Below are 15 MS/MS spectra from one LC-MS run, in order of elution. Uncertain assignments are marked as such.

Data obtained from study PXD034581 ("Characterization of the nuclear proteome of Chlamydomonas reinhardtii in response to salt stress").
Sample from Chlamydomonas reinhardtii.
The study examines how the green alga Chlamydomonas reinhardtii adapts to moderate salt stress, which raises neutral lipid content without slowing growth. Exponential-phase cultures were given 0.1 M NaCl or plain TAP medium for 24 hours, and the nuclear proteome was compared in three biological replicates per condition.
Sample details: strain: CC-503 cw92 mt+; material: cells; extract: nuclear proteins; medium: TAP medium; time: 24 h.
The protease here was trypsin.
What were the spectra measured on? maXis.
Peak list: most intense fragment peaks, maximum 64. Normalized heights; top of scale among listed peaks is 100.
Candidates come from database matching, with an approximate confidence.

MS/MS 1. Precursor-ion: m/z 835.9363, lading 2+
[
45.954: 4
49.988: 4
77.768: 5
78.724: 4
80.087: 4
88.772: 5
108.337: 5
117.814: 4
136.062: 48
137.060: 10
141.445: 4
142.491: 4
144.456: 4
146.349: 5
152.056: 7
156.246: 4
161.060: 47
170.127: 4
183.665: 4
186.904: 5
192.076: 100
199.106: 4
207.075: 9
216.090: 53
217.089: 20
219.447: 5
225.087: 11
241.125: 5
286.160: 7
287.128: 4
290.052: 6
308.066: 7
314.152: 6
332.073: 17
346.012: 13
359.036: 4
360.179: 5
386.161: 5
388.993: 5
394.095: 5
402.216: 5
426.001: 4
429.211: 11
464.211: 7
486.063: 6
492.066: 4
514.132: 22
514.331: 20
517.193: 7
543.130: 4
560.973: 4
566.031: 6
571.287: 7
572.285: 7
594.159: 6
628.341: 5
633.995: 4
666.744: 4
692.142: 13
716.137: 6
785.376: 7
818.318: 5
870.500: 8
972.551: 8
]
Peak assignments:
* 514.331 = y5
* 870.500 = y9
* 429.211 = b6
* 571.287 = b8
Possible peptides:
* ASGAAAAAETPTGTPAKAK: 50%

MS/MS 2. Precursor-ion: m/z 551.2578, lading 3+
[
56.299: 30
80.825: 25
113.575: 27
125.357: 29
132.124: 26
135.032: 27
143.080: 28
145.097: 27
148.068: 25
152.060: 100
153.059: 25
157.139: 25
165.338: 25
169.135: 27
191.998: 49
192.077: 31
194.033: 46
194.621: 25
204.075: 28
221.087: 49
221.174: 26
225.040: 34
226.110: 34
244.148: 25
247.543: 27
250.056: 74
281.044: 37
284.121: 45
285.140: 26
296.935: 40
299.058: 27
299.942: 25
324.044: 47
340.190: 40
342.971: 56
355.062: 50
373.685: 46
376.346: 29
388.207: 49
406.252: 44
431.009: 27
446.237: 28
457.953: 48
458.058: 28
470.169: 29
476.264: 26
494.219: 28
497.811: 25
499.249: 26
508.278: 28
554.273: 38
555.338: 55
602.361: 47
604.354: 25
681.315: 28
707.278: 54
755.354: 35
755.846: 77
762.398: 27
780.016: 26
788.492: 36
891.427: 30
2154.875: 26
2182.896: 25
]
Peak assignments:
* 406.252 = y3
* 602.361 = y5
* 762.398 = y6
* 891.427 = y7
* 755.354 = y13^2
* 143.080 = b2
Possible peptides:
* AAEATSTEEC(cam)PVKMK: 70%

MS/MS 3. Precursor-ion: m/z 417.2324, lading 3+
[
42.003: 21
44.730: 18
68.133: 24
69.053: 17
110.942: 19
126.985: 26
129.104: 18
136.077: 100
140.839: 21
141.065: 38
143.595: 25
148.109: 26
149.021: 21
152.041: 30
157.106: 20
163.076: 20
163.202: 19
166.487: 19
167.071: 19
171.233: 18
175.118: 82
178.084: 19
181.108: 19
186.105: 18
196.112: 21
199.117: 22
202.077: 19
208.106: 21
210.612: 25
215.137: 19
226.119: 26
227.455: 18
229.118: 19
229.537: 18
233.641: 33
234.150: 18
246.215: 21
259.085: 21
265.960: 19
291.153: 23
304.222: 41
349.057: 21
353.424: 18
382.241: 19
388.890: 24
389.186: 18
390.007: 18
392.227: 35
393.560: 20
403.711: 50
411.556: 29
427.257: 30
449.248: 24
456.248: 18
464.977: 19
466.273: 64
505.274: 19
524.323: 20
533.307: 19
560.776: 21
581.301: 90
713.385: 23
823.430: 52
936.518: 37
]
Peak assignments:
* 175.118 = y1
* 466.273 = y3
* 233.641 = y3^2
* 581.301 = y4
* 291.153 = y4^2
* 823.430 = y6
* 936.518 = y7
* 427.257 = b4
* 157.106 = y1-18
* 143.595 = y2-17^2
* 449.248 = y3-17
* 411.556 = prec-17^3
* 136.077 = immonium Y
Possible peptides:
* ANKLELDYKR: 65%

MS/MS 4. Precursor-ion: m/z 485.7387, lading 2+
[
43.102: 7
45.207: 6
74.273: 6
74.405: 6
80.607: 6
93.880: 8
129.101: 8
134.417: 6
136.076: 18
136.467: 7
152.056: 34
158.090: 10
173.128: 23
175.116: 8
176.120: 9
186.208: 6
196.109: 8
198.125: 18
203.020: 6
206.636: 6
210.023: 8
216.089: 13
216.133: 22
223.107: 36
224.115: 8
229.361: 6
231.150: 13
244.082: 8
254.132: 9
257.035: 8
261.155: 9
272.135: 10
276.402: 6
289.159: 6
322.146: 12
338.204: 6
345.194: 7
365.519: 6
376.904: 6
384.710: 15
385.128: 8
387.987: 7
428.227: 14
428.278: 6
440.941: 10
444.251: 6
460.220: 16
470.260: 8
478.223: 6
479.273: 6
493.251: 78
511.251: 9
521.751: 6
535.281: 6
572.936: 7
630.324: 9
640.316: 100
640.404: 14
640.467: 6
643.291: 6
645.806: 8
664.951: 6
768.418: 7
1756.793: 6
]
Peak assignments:
* 175.116 = y1
* 289.159 = y3
* 493.251 = y5
* 640.316 = y6
* 768.418 = y7
* 384.710 = y7^2
* 428.227 = y8^2
* 478.223 = b4
* 158.090 = y1-17
* 272.135 = y3-17
* 460.220 = b4-18
Possible peptides:
* DSKFGFGGR: 95%
Modified residues: none
Chemical formula: C43H63N13O13
Mass error: -4.1 ppm
Cleavages seen: 6 of 8
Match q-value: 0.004

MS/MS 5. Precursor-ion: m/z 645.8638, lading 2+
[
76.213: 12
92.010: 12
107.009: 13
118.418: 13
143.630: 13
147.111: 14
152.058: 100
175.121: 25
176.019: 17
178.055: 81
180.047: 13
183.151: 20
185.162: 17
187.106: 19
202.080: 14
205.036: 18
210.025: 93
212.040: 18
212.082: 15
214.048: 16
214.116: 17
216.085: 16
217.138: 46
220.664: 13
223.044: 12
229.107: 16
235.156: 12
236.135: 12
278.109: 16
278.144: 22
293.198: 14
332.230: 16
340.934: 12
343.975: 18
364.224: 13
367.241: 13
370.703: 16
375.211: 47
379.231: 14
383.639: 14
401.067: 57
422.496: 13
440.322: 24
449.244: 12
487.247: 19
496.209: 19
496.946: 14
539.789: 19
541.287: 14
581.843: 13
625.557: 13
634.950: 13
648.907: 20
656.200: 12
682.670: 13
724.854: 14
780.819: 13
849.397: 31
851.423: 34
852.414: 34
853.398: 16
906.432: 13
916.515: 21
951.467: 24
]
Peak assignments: none
Possible peptides: not identified

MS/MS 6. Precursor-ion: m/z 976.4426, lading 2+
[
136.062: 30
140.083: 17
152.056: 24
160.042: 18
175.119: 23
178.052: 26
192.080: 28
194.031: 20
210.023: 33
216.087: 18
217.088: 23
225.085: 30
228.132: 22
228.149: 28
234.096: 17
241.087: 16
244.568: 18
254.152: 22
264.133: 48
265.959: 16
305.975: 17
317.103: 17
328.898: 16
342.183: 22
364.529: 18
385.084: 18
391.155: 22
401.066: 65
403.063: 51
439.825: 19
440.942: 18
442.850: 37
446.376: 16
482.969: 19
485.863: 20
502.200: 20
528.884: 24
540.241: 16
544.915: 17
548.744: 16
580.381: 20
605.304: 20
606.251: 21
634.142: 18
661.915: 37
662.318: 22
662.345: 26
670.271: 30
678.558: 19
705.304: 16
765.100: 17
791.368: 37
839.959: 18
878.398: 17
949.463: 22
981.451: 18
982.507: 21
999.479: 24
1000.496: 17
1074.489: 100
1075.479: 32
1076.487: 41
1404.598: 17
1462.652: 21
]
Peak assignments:
* 175.119 = y1
* 605.304 = y5
* 662.318 = y6
* 791.368 = y7
* 1074.489 = y10
* 228.132 = b2
* 878.398 = b9
Possible peptides:
* VQYTGSGGQPADEGEAMVR: 80%

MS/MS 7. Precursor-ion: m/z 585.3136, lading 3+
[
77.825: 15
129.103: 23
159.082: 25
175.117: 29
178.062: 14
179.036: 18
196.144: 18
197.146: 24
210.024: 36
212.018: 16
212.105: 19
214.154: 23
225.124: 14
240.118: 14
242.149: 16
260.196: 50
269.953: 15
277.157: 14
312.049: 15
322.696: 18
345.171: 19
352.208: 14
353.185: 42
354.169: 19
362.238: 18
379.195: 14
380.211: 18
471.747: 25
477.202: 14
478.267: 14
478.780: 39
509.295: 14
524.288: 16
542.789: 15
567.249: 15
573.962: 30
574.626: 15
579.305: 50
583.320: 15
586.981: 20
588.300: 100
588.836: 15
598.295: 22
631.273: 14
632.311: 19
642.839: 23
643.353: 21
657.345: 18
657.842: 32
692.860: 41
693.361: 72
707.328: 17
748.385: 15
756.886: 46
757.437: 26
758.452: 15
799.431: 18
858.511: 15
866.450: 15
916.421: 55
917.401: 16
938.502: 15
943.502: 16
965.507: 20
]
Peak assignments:
* 175.117 = y1
* 322.696 = y5^2
* 380.211 = y6^2
* 478.267 = y8^2
* 542.789 = y9^2
* 657.345 = y11^2
* 692.860 = y12^2
* 756.886 = y13^2
* 242.149 = b2
* 938.502 = y8-17
* 598.295 = y10-17^2
* 748.385 = y13-17^2
* 225.124 = b2-17
* 353.185 = b3-17
* 524.288 = b5-18
* 214.154 = a2
* 579.305 = prec-18^3
Possible peptides:
* QLQATQEPVDEALRR: 90%
Modified residues: none
Chemical formula: C73H124N24O26
Mass error: +4.0 ppm
Cleavages seen: 8 of 14
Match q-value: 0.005

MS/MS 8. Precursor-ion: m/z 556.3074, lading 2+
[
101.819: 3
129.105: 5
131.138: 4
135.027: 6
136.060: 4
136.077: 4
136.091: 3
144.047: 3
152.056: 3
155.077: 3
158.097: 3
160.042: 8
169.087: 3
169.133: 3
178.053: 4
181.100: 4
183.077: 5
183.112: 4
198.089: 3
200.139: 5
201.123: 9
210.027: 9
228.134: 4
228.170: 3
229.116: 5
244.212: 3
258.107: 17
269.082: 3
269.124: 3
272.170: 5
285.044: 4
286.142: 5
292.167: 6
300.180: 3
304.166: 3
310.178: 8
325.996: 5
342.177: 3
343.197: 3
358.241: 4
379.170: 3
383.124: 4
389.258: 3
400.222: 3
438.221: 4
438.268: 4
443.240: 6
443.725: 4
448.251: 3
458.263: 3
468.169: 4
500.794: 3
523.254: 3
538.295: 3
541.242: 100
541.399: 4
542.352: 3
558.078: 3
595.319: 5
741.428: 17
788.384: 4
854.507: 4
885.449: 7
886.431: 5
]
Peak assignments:
* 310.178 = y2
* 438.268 = y3
* 741.428 = y6
* 854.507 = y7
* 258.107 = b3
* 136.077 = immonium Y
Possible peptides:
* AADIGFVKYK: 55%

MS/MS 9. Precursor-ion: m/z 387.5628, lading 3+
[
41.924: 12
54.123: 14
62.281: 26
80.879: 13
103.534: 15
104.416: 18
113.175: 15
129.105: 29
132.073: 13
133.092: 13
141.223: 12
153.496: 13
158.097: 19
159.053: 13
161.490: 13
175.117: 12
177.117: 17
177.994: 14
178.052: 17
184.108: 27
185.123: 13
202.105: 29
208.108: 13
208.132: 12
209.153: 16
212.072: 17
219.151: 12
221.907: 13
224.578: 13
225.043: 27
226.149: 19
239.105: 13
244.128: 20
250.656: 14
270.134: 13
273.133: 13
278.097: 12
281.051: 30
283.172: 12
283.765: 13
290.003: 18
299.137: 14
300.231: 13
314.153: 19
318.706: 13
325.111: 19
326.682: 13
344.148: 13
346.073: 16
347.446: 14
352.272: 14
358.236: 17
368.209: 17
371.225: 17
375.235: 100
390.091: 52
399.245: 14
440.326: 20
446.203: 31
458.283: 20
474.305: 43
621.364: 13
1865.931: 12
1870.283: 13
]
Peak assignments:
* 175.117 = y1
* 375.235 = y3
* 474.305 = y4
* 621.364 = y5
* 368.209 = y6^2
Possible peptides:
* LKSPNFVISR: 85%
Modified residues: none
Chemical formula: C53H89N15O14
Mass error: -4.1 ppm
Cleavages seen: 5 of 9
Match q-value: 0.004

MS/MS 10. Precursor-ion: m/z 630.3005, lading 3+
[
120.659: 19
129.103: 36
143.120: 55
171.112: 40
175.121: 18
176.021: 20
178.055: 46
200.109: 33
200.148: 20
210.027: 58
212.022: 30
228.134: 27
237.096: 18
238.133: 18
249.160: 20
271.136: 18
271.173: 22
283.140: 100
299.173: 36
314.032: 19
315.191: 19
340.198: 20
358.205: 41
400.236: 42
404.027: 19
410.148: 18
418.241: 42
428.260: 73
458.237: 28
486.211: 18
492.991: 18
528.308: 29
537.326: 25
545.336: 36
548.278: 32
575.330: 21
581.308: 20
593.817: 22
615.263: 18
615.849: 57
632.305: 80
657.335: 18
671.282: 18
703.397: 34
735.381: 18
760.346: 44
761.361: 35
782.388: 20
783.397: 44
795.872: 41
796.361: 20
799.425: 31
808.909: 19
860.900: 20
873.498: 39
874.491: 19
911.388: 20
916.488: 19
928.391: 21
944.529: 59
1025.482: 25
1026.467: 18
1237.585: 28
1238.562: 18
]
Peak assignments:
* 548.278 = y4
* 782.388 = y6
* 1025.482 = y8
* 1237.585 = y10
* 760.346 = y13^2
* 795.872 = y14^2
* 171.112 = b2
* 228.134 = b3
* 299.173 = b4
* 129.103 = y1-18
* 143.120 = a2
Possible peptides:
* VAGAAPGQPDGWAYTHYK: 90%
Modified residues: none
Chemical formula: C87H121N23O25
Mass error: -5.7 ppm
Cleavages seen: 8 of 17
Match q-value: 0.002

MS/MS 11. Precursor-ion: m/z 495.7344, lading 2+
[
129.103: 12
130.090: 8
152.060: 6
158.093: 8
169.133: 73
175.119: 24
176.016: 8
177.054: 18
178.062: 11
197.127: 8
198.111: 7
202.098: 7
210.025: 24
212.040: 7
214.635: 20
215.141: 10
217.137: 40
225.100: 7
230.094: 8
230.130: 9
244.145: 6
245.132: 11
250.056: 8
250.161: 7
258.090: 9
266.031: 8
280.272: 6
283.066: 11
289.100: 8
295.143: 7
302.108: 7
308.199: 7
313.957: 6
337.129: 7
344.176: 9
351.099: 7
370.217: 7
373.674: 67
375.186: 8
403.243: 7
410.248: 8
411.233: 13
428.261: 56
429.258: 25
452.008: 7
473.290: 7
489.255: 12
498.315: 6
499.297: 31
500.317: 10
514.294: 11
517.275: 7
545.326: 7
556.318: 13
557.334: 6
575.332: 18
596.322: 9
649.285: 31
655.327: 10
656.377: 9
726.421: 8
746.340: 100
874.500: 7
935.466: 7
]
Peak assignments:
* 175.119 = y1
* 489.255 = y3
* 649.285 = y4
* 746.340 = y5
* 373.674 = y5^2
* 245.132 = b2
* 158.093 = y1-17
* 217.137 = a2
Possible peptides:
* LMPC(cam)QWR: 50%

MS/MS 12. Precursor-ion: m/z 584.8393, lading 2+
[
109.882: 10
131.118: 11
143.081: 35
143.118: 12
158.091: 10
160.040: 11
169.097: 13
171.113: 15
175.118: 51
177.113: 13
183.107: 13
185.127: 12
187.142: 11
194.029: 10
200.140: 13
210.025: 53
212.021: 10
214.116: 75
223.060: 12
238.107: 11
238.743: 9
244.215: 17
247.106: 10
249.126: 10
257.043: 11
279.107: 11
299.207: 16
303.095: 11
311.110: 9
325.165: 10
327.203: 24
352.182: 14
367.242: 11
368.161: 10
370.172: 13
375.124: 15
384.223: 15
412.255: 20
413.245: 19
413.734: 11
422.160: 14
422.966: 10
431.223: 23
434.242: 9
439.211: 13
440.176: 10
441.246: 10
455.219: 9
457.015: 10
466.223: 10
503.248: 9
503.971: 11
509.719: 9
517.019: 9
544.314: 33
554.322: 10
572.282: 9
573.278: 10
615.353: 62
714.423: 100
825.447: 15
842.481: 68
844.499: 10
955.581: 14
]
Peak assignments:
* 175.118 = y1
* 544.314 = y4
* 615.353 = y5
* 714.423 = y6
* 842.481 = y7
* 955.581 = y8
* 143.081 = b2
* 214.116 = b3
* 327.203 = b4
* 554.322 = b6
* 158.091 = y1-17
* 825.447 = y7-17
* 299.207 = a4
* 143.118 = VA-28 internal
* 171.113 = VA internal
* 185.127 = AL internal
* 384.223 = AALQ internal
* 412.255 = ALQV internal
* 441.246 = ALQQ internal
Possible peptides:
* AAALQVALQQR: 95%
Modified residues: none
Chemical formula: C50H89N17O15
Mass error: -7.1 ppm
Cleavages seen: 7 of 10
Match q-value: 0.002

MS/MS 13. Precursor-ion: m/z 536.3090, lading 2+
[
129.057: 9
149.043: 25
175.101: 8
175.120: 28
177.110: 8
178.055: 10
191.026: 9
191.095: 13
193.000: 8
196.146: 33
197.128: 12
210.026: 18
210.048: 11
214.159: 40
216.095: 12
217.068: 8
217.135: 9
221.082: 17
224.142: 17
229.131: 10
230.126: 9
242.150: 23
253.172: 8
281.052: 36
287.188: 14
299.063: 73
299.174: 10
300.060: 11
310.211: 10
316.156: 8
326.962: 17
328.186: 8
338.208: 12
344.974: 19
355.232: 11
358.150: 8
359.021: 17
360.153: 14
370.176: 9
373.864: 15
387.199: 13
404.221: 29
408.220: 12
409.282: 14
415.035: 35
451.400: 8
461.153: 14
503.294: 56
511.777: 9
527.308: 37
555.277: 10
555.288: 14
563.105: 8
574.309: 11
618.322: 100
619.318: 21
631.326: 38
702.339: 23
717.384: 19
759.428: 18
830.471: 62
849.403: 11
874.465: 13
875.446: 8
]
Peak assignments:
* 175.120 = y1
* 404.221 = y4
* 503.294 = y5
* 618.322 = y6
* 717.384 = y7
* 830.471 = y8
* 242.150 = b2
* 355.232 = b3
* 229.131 = y2-17
* 316.156 = y3-17
* 387.199 = y4-17
* 224.142 = b2-18
* 338.208 = b3-17
* 214.159 = a2
* 527.308 = prec-18^2
* 328.186 = LVD internal
Possible peptides:
* QLLVDVASAR: 95%
Modified residues: none
Chemical formula: C46H82N14O15
Mass error: -4.6 ppm
Cleavages seen: 6 of 9
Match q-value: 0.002

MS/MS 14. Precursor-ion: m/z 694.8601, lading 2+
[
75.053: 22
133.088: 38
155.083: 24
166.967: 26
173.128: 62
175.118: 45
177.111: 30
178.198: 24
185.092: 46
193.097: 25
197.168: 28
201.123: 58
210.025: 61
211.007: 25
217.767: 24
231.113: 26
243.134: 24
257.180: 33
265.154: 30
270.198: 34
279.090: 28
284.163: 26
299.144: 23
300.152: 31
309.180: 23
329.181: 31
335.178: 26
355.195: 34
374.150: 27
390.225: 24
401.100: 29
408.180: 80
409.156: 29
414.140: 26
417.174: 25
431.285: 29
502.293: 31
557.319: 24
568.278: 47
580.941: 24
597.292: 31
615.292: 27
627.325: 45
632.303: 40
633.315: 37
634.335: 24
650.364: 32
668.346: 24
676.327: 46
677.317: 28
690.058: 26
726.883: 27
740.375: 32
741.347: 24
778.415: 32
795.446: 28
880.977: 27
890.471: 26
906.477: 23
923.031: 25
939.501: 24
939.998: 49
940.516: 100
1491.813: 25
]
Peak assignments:
* 502.293 = y4
* 778.415 = y6
* 906.477 = y7
* 185.092 = b2
* 284.163 = b3
* 355.195 = b4
Possible peptides:
* (ac)-AAVAQQEFNLQK: 55%

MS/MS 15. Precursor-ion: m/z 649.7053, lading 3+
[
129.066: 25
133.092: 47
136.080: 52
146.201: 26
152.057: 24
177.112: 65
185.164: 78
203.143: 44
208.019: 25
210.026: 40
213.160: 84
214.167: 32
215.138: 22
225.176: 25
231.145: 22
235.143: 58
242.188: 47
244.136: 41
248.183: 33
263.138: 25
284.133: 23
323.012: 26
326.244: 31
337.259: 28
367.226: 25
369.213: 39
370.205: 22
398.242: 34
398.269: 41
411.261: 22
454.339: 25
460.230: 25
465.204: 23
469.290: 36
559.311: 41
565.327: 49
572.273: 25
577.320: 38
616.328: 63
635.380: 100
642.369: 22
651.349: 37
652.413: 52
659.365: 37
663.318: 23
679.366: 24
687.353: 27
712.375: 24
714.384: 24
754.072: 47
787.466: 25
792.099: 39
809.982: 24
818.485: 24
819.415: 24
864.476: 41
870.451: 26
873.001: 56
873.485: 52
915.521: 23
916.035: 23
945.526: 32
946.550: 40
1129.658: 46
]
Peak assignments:
* 203.143 = y2
* 559.311 = y11^2
* 242.188 = b2
* 454.339 = b4
* 945.526 = b9
* 1129.658 = b11
* 565.327 = b11^2
* 873.001 = b17^2
* 337.259 = b3-18
* 864.476 = b17-17^2
Possible peptides:
* LKIVGGVYDLATGKVTEIA: 40%